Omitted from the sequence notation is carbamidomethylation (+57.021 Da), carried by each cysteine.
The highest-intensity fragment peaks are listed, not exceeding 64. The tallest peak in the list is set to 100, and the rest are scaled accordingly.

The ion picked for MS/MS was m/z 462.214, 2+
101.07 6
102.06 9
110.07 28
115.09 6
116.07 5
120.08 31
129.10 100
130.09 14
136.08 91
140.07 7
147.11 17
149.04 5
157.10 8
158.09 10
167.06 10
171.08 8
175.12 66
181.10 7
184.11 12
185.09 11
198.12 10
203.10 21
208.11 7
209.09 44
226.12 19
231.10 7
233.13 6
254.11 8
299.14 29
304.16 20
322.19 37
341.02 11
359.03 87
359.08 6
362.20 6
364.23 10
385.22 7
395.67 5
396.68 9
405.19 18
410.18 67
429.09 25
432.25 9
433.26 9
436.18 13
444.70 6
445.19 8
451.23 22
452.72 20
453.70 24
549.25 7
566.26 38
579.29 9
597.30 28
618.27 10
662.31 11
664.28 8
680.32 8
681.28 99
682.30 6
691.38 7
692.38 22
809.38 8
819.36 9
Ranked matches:
* NKDDEFR (prob. 0.99)
PTMs: none
Molecular formula: C38H58N12O15
Calculated monoisotopic mass: 922.4145 Da
Matched intensity: 30%
Backbone bonds with an ion: 6 of 6
Organism: Mus musculus
Residues whose order the peaks leave open: none
Explained peaks: 681.28 -> y5, 175.12 -> y1, 566.26 -> y4, 322.19 -> y2, 120.08 -> imm. F, 453.70 -> parent-NH3^2, 451.23 -> y3, 226.12 -> b2-NH3, 405.19 -> y6^2, 158.09 -> y1-NH3, 102.06 -> imm. E, 396.68 -> y6-NH3^2, 809.38 -> y6

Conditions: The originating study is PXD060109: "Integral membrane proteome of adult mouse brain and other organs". This sample is of Mus musculus origin. Sample details: genotype: wild type; material: intestine; extract: integral membrane fraction (carbonate-extracted); time: adult. Digestion: trypsin.